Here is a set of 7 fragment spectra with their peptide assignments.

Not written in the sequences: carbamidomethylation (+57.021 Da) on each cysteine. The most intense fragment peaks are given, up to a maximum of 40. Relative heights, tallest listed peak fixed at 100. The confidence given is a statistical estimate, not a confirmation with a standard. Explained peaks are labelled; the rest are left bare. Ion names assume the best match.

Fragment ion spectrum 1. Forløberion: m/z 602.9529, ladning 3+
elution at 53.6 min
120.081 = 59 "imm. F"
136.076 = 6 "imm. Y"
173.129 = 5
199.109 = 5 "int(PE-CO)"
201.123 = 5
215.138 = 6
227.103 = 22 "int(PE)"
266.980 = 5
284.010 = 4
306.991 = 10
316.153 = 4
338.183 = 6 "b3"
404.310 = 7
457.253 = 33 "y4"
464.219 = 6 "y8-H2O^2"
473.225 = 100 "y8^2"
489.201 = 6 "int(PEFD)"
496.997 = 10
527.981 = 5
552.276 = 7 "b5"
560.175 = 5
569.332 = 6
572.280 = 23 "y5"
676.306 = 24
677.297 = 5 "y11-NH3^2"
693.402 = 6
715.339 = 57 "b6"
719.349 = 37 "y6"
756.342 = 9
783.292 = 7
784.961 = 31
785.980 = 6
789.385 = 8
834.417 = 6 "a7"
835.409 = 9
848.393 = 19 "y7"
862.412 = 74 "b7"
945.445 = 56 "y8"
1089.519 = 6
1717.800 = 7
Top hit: SHLVDYFPEFDGPQR (confidence 0.98)
Modifications: none | Precursor mass error: -0.2 ppm | Intensity explained: 74% | Measured neutral mass: 1805.837 Da

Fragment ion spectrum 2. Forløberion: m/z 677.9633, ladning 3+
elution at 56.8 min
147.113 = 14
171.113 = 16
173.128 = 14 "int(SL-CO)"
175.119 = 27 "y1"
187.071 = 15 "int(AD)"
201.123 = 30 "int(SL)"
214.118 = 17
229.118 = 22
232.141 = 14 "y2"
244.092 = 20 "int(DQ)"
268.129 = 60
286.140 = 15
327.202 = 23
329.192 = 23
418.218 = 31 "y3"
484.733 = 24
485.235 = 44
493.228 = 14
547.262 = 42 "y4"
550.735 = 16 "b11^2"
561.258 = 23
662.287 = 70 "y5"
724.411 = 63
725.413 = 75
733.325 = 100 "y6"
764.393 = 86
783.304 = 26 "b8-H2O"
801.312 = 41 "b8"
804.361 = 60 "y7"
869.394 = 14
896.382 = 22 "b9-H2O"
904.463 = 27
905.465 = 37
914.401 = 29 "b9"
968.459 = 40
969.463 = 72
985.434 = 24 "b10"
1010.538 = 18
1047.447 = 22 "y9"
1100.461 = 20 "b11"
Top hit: FGHGAEDSLADQAAN[+0.9840]EWGR (confidence 0.99)
Modifications: deamidation on N15 | Precursor mass error: -1.9 ppm | Intensity explained: 46% | Measured neutral mass: 2030.868 Da

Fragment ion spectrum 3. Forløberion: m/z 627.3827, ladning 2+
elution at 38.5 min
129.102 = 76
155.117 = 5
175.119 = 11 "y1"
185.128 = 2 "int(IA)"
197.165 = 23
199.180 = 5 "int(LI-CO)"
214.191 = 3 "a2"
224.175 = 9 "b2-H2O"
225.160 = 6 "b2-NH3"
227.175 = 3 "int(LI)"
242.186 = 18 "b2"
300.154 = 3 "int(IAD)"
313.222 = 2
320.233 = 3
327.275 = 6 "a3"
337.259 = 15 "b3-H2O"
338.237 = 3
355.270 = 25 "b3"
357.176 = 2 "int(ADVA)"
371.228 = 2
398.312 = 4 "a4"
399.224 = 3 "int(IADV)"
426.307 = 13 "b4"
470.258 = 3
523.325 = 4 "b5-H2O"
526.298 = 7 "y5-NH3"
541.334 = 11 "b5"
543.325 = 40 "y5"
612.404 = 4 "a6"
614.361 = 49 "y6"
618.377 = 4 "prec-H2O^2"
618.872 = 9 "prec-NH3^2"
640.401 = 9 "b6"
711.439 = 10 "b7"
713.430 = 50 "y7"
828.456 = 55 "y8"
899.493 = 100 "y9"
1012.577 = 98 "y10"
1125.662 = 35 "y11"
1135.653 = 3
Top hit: KLIADVAPSAIR (confidence 0.99)
Modifications: none | Precursor mass error: +0.4 ppm | Intensity explained: 84% | Measured neutral mass: 1252.751 Da

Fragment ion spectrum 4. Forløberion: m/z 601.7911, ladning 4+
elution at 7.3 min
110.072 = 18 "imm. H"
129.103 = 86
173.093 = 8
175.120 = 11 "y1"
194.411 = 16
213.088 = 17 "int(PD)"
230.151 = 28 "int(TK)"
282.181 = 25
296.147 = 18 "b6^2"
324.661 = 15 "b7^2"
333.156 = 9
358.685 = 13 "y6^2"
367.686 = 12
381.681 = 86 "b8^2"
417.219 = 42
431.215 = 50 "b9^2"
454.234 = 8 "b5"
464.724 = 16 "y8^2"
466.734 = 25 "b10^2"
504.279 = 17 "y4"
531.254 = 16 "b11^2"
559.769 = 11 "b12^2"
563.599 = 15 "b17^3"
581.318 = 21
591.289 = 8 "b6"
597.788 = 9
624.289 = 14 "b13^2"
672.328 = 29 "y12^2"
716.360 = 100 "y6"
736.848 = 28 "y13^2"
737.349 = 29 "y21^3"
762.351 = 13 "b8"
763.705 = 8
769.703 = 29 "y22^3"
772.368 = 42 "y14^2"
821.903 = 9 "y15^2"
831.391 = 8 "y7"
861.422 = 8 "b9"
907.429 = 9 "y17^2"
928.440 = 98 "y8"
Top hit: PPTSAHGNVAEGETKPDPDVTER (confidence 0.99)
Modifications: none | Precursor mass error: +2.1 ppm | Intensity explained: 77% | Measured neutral mass: 2403.135 Da

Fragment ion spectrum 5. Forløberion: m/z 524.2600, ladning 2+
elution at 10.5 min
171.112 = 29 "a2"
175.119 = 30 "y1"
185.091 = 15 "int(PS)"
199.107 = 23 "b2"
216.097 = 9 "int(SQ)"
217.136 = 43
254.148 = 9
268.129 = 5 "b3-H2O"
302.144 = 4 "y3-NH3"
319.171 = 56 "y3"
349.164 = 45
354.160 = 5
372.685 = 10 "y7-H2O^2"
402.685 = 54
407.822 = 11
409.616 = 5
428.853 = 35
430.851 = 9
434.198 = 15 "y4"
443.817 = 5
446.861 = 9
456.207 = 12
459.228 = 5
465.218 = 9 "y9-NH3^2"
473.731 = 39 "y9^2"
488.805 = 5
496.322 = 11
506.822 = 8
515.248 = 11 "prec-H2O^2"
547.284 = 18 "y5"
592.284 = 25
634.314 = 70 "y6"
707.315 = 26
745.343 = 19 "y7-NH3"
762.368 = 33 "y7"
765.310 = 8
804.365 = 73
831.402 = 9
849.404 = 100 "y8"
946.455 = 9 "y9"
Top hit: TPSQSLDGSR (confidence 0.90)
Modifications: none | Precursor mass error: +5.9 ppm | Intensity explained: 55% | Measured neutral mass: 1046.505 Da

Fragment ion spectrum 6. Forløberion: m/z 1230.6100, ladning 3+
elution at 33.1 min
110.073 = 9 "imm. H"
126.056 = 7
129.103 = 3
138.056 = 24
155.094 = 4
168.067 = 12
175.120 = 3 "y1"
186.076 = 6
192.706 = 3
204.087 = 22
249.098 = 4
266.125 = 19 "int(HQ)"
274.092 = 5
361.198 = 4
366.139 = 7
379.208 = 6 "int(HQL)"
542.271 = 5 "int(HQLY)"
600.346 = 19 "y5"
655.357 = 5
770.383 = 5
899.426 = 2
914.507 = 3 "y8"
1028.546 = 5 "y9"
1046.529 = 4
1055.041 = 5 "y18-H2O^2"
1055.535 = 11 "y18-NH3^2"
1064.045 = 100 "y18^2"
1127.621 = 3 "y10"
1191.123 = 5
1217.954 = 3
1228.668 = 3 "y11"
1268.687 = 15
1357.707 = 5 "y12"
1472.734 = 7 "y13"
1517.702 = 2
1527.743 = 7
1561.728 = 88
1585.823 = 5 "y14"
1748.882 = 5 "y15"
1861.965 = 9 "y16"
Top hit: [+42.0106]-ENVVNEYSSELEKHQLYIDETVNSNIPTNLR (confidence 0.90)
Modifications: acetylation on the N-terminus | Precursor mass error: +6.1 ppm | Intensity explained: 48% | Measured neutral mass: 3688.808 Da

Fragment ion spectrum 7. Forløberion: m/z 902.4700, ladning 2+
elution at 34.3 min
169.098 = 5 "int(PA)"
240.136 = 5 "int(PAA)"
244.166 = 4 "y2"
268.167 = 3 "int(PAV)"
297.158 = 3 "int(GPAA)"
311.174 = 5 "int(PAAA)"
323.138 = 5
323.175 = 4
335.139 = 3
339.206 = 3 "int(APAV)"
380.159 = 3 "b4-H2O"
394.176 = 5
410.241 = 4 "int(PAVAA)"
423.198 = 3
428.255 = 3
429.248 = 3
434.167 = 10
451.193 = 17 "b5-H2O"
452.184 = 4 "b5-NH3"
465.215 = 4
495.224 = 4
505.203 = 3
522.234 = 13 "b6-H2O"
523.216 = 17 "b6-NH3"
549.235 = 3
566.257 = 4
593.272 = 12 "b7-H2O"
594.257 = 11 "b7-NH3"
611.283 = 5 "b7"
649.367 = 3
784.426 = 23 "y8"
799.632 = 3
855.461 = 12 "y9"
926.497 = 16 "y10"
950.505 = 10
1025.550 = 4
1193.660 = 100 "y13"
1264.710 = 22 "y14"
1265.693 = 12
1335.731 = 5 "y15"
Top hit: ENGPAAAPAVAAPAATEAPK (confidence 0.90)
Modifications: none | Precursor mass error: +5.1 ppm | Intensity explained: 77% | Measured neutral mass: 1802.925 Da

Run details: The sample was prepared from Homo sapiens. Fragmentation method: HCD.